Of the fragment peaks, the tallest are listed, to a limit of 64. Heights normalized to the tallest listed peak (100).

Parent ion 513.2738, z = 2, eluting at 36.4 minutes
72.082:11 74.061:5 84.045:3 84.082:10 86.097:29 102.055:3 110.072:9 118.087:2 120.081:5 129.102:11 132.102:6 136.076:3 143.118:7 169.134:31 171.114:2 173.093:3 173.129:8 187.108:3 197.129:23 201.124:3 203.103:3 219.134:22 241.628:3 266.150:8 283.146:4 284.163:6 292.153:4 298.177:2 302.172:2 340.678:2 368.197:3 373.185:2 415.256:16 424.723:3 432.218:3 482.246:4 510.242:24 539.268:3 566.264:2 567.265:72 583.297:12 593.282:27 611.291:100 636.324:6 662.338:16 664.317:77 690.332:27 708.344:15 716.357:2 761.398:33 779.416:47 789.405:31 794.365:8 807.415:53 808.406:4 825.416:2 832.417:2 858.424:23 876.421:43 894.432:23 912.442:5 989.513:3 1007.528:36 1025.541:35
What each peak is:
132.102  y(1)
219.134  y(2)
415.256  y(4)
373.185  b(3)
510.242  b(4)
611.291  b(5)
708.344  b(6)
807.415  b(7)
201.124  y(2)-H2O
593.282  b(5)-H2O
690.332  b(6)-H2O
789.405  b(7)-H2O
482.246  a(4)
583.297  a(5)
779.416  a(7)
1025.541  precursor
169.134  internal PV-CO
187.108  internal VS
197.129  internal PV
266.150  internal PVS-H2O
284.163  internal PVS
298.177  internal TPV
72.082  imm V
74.061  imm T
84.045  imm E-H2O
86.097  imm L/I
102.055  imm E
110.072  imm H
Candidates: {"RESHTPVSI": "99%"}
PTMs: none; Formula: C43H72N14O15; Calculated monoisotopic mass: 1024.5302 Da; Share of listed intensity explained: 56%; Backbone bonds with an ion: 6 of 8; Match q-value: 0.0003; From protein: Nucleosome-remodeling factor subunit BPTF (BPTF, Q12830); Protein positions: 735-743; Precursor neutral mass: 1024.533 Da; Order taken from the database: R1-S3

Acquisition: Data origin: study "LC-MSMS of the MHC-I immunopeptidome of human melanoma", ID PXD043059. The sample under study is from Homo sapiens. Sample details: extract: MHC class I immunoprecipitated peptides. The peptides went into the measurement without being digested by a protease. MS instrument: orbitrap.